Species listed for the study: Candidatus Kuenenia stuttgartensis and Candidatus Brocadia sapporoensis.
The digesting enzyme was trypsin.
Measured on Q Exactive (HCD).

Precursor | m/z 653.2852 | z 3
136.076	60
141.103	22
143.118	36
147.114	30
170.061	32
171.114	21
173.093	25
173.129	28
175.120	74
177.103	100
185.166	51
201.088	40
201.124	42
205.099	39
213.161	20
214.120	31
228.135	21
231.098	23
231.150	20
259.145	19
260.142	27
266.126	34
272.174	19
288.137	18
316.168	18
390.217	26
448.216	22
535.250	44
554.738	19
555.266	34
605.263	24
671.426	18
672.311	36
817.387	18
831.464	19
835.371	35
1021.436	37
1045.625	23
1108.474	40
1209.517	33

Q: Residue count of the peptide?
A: Peptide length = 19 residues.

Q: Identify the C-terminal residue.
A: Arginine, i.e. R.

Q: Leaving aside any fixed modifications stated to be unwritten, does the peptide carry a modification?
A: Negative.

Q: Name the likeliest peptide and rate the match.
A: GFGGVAEMTSGEYHSGTDR
Reliability: 99%
Competing matches: n/a

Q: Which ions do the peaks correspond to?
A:
- 136.08: immonium Y
- 143.12: int VA-CO
- 171.11: int VA
- 173.09: int AE-CO
- 175.12: y_1+
- 177.10: a_2+
- 201.09: int AE
- 205.10: b_2+
- 214.12: int GGV
- 228.14: int GVA
- 448.22: y_4+
- 535.25: y_5+
- 554.74: y_10++
- 605.26: y_11++
- 672.31: y_6+
- 835.37: y_7+
- 1021.44: y_9+
- 1108.47: y_10+
- 1209.52: y_11+

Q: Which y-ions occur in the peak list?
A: y1, y4, y5, y6, y7, y9, y10 and y11.

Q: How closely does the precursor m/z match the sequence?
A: Referenced to the computed m/z of 653.2830, the error is +3.4 ppm.